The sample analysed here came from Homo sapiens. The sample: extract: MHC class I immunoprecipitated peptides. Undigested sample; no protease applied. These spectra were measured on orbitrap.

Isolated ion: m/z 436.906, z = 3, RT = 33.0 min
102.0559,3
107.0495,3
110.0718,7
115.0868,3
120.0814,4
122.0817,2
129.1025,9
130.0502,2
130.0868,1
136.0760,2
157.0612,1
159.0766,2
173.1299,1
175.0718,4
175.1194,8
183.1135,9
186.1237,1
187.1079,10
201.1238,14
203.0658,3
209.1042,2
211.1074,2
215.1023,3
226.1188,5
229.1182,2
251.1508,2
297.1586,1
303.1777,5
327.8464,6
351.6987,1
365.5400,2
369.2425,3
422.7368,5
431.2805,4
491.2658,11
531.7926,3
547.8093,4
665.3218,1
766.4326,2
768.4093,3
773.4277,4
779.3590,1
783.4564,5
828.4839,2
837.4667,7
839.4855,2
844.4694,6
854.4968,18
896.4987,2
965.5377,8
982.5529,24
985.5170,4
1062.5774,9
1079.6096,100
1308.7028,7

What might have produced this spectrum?
1. DVLHAENVKAGR	high

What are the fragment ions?
175.1194: y1, 303.1777: y3, 431.2805: y4, 773.4277: y7, 844.4694: y8, 422.7368: y8²⁺, 491.2658: y9²⁺, 327.8464: y9³⁺, 547.8093: y10²⁺, 365.5400: y10³⁺, 215.1023: b2, 665.3218: b6, 779.3590: b7, 187.1079: a2, 1308.7028: p, 102.0559: imm E, 110.0718: imm H